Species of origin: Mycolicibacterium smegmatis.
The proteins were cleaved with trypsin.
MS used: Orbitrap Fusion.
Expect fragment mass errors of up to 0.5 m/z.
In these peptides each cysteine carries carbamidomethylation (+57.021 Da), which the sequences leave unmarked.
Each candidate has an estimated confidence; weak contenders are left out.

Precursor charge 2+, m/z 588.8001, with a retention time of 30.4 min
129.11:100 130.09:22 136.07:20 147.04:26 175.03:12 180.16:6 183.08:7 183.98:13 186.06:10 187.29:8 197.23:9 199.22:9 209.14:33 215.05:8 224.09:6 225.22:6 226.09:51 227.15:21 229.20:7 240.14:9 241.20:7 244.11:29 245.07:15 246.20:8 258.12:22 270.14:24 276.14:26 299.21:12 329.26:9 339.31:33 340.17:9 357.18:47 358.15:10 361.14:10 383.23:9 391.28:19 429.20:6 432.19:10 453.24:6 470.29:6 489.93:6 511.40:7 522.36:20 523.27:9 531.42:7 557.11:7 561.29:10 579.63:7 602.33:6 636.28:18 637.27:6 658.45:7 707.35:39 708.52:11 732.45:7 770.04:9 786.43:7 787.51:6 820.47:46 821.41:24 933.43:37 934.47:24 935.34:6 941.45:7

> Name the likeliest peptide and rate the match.
DKLLANMDEK (prob. 99%)

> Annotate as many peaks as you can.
{"147.04": "y1", "276.14": "y2", "391.28": "y3", "636.28": "y5", "707.35": "y6", "820.47": "y7", "933.43": "y8", "531.42": "y9²⁺", "244.11": "b2", "357.18": "b3", "470.29": "b4", "786.43": "b7", "129.11": "y1-H2O", "258.12": "y2-H2O", "226.09": "b2-H2O", "339.31": "b3-H2O", "453.24": "b4-NH3", "329.26": "a3", "522.36": "y4 or y9-H2O²⁺", "358.15": "b3 iso1", "708.52": "y6 iso1", "821.41": "y7 iso1", "934.47": "y8 iso1"}

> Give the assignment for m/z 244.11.
Ion: b2. m/z: 244.11. Corresponds to the first 2 residues (DK), charge 1+.

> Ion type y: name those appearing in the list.
y1, y2, y3, y5, y6, y7, y8 and y9.